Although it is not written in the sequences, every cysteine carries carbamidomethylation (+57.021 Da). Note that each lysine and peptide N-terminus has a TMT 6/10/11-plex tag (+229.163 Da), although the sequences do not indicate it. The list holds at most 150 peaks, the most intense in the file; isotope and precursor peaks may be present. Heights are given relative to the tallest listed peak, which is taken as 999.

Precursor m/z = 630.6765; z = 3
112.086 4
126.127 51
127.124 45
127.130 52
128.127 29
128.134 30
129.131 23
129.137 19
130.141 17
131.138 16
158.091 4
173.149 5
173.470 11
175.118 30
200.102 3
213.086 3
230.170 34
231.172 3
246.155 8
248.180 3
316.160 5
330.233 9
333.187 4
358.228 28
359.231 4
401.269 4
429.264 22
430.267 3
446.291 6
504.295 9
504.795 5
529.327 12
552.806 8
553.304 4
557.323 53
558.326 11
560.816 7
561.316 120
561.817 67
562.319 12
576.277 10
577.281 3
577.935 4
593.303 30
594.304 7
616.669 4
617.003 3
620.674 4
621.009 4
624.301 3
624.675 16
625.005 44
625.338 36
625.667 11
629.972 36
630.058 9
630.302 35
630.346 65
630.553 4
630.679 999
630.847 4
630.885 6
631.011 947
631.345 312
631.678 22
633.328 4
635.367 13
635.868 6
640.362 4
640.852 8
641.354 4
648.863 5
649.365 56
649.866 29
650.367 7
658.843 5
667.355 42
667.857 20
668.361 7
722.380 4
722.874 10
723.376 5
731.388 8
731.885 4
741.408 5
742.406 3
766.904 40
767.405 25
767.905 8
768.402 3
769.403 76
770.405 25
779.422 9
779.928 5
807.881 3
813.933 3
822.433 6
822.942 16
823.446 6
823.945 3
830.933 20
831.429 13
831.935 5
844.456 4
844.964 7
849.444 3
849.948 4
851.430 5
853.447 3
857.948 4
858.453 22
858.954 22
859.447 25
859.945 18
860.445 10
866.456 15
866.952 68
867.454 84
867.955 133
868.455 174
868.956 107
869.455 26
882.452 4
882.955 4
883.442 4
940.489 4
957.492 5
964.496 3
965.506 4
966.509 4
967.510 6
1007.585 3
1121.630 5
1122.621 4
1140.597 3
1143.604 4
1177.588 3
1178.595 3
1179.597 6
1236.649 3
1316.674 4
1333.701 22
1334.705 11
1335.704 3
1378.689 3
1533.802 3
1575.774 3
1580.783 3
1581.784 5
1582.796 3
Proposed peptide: QAQPDNGKPYSAR
Confidence in the match: confident
Formula: C76[13C]8H134N22[15N]2O25 | Error: -4.5 ppm | Cleavages seen: 10 of 12 | Source protein: Fructose-1,6-bisphosphatase (CTHT_0042460, G0SAJ0) | Location: 243-255 | Taxon: Chaetomium thermophilum | Order not shown by the fragments: G7-K8, P9-Y10
Peaks accounted for: [(630.679, "precursor 3+"), (631.011, "precursor 3+ isotope"), (631.345, "precursor 3+ 2nd isotope"), (561.316, "y(8) 2+"), (769.403, "b(5)"), (561.817, "y(8) 2+ isotope"), (649.365, "b(8) 2+"), (557.323, "b(3)"), (127.130, "tag reporter"), (126.127, "tag reporter"), (127.124, "tag reporter"), (625.005, "precursor-NH3 3+"), (667.355, "y(10) 2+"), (766.904, "y(12) 2+"), (625.338, "precursor-NH3 3+ isotope"), (230.170, "whole tag"), (175.118, "y(1)"), (593.303, "y(5)"), (128.134, "tag reporter"), (649.866, "b(8) 2+ isotope"), (128.127, "tag reporter"), (358.228, "b(1)"), (767.405, "y(12) 2+ isotope"), (770.405, "b(5) isotope"), (129.131, "tag reporter"), (1333.701, "y(10)"), (429.264, "b(2)"), (858.453, "b(12) 2+"), (631.678, "precursor 3+ 3rd isotope"), (858.954, "b(12) 2+ isotope"), (667.857, "y(10) 2+ isotope"), (129.137, "tag reporter"), (130.141, "tag reporter"), (131.138, "tag reporter"), (624.675, "precursor-H2O 3+"), (822.942, "b(11) 2+"), (562.319, "y(8) 2+ 2nd isotope"), (529.327, "a(3)"), (625.667, "precursor-NH3 3+ 2nd isotope"), (1334.705, "y(10) isotope"), (558.326, "b(3) isotope"), (722.874, "y(11)-NH3 2+"), (576.277, "y(5)-NH3"), (779.422, "b(10) 2+"), (504.295, "y(7) 2+"), (330.233, "a(1)"), (640.852, "b(8)-NH3 2+"), (552.806, "y(8)-NH3 2+"), (767.905, "y(12) 2+ 2nd isotope"), (731.388, "y(11) 2+"), (246.155, "y(2)"), (594.304, "y(5) isotope"), (650.367, "b(8) 2+ 2nd isotope"), (668.361, "y(10) 2+ 2nd isotope"), (823.446, "b(11) 2+ isotope"), (504.795, "y(7) 2+ isotope"), (1121.630, "y(8)"), (741.408, "a(5)"), (779.928, "b(10) 2+ isotope"), (723.376, "y(11)-NH3 2+ isotope"), (316.160, "y(3)-NH3"), (658.843, "y(10)-NH3 2+"), (333.187, "y(3)"), (883.442, "b(6)"), (849.948, "b(12)-NH3 2+"), (158.091, "y(1)-NH3"), (641.354, "b(8)-NH3 2+ isotope"), (553.304, "y(8)-NH3 2+ isotope"), (359.231, "b(1) isotope"), (401.269, "a(2)"), (1316.674, "y(10)-NH3"), (112.086, "Imm-R-NH3"), (731.885, "y(11) 2+ isotope"), (722.380, "y(11)-H2O 2+"), (640.362, "b(8)-H2O 2+"), (1236.649, "y(9)"), (1007.585, "y(7)"), (213.086, "int PD"), (768.402, "y(12) 2+ 3rd isotope"), (577.281, "y(5)-NH3 isotope"), (813.933, "b(11)-H2O 2+"), (823.945, "b(11) 2+ 2nd isotope"), (200.102, "int AQ"), (430.267, "b(2) isotope"), (742.406, "a(5) isotope"), (1335.704, "y(10) 2nd isotope"), (849.444, "b(12)-H2O 2+"), (231.172, "whole tag isotope")]

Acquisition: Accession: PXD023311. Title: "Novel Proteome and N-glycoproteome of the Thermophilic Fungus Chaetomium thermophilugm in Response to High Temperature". Species of origin: Thermochaetoides thermophila. Sample conditions: strain: CGMCC 3.17990; material: mycelium; medium: CCM medium; time: 3 days growth; temperature: 30, 50 and 55 °C mixed in one TMT set; fraction: 7. Enzyme: trypsin. The instrument in this experiment was Q Exactive Plus; ions were fragmented by HCD.